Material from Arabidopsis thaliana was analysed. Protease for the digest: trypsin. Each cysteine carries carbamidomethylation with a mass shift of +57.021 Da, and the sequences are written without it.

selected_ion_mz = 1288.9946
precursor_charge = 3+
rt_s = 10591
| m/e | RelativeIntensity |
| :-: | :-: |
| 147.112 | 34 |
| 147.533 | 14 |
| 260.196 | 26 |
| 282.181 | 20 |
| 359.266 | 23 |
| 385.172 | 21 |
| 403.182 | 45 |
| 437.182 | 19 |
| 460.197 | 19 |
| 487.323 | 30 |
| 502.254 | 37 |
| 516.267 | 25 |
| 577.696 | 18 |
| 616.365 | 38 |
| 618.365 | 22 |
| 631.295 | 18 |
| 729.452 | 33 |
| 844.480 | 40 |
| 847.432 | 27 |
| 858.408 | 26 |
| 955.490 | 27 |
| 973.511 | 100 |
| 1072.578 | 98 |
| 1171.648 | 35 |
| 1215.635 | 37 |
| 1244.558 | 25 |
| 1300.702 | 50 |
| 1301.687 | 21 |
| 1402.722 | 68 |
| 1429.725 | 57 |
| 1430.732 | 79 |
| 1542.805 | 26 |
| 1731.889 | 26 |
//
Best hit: IDSSLVENPLFFLNDSETLSTLEEVVEDLEQVLK (confident, 99%)
Matched intensity: 76% | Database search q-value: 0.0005 | Residues the ladder does not order: I1-S4, V6-N8, L10-F11, F12-T21
Fragment assignments:
147.11,y1 +K
260.20,y2 +L
359.27,y3 +V
487.32,y4 +Q
616.37,y5 +E
729.45,y6 +L
844.48,y7 +D
973.51,y8 +E
1072.58,y9 +V
1171.65,y10 +V
1300.70,y11 +E
1429.73,y12 +E
1542.81,y13 +L
1731.89,y30^2
403.18,b4
516.27,b5 +L
858.41,b8 +VEN
955.49,b9 +P
1215.64,b11 +LF
385.17,b4-H2O
618.37,int PLFFL
1430.73,y12 iso1